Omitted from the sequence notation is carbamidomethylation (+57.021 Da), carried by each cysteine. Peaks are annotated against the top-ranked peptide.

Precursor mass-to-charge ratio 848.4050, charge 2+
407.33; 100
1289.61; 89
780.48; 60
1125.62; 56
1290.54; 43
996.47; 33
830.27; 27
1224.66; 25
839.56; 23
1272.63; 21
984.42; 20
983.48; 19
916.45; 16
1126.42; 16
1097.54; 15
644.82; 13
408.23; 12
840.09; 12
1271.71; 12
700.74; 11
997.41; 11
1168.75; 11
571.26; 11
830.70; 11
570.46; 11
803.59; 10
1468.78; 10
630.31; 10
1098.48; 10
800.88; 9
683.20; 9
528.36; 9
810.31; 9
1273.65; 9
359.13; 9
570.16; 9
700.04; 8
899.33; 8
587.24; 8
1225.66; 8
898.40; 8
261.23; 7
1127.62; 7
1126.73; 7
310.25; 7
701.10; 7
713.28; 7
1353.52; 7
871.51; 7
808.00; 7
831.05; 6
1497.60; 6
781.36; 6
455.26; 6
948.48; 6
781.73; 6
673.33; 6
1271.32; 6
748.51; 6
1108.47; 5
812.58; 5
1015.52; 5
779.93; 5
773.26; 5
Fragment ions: {"y2 +YK": 310.25, "y3 +P": 407.33, "y4 +Y": 570.46, "y6 +PL": 780.48, "y8 +SE": 996.47, "y9 +E": 1125.62, "y10 +V": 1224.66, "y11 +E": 1353.52, "y12 +D": 1468.78, "b5": 571.26, "b8 +ESE": 916.45, "b11 +PLY": 1289.61, "b8-H2O": 898.40, "b8-NH3": 899.33, "b11-H2O": 1271.71, "b11-NH3": 1272.63, "b6-NH3 or y5": 683.20, "parent-H2O^2": 839.56, "y3+i": 408.23, "y6+i": 781.36, "y8+i": 997.41, "y9+i": 1126.42, "y10+i": 1225.66, "b11-NH3+i": 1273.65, "b11+i": 1290.54}
Leading candidate: INDEVESEPLYPYK
Chance of being right: 0.99
PTMs: none
Molecular formula: C77H114N16O27
Monoisotopic mass: 1694.8039 Da
Precursor mass error: -5.0 ppm
Explained intensity: 63%
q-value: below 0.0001
Protein match: Uncharacterized protein (AB1Y20_010390, A0AB34IQM9)
Taxon: Prymnesium parvum

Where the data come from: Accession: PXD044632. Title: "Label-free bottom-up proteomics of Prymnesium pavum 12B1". The sample material stems from Prymnesium parvum. Sample details: strain: 12B1; material: lyophilized cell pellet; extract: tryptic peptides (urea/SDS lysate). Enzyme: trypsin. Run on Orbitrap Fusion, fragmented with CID. MS2 resolution: low (0.5 m/z tolerance).